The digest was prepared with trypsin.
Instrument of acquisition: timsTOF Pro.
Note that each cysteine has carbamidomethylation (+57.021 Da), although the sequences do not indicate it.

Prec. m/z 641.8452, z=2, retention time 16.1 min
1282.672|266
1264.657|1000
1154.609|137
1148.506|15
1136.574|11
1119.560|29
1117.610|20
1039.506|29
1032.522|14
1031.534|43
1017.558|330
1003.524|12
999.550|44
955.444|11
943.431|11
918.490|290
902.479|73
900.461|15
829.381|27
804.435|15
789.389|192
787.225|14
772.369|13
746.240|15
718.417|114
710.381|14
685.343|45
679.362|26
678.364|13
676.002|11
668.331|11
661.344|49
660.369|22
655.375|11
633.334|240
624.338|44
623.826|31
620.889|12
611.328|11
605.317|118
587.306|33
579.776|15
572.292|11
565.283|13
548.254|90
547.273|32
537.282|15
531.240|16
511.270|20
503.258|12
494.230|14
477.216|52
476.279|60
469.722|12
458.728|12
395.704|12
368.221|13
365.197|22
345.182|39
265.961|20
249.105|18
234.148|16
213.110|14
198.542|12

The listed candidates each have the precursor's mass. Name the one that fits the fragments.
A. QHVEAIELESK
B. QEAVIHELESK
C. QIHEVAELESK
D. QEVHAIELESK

The answer is A, QHVEAIELESK.

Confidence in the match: 99%
Identified fragments: y2+ at 234.148, b2-NH3+ at 249.105, y3-H2O+ at 345.182, b3+ at 365.197, y4+ at 476.279, b4-NH3+ at 477.216, a5+ at 537.282, b5-H2O+ at 547.273, b5-NH3+ at 548.254, b5+ at 565.283, y5-H2O+ at 587.306, y5+ at 605.317, parent-NH3++ at 633.334, b6-NH3+ at 661.344, b6+ at 678.364, y6+ at 718.417, b7-H2O+ at 789.389, b8-H2O+ at 902.479, y8+ at 918.490, y9-H2O+ at 999.550, y9+ at 1017.558, b9-H2O+ at 1031.534, b9-NH3+ at 1032.522, b10-NH3+ at 1119.560, b10+ at 1136.574, y10+ at 1154.609, parent+ at 1282.672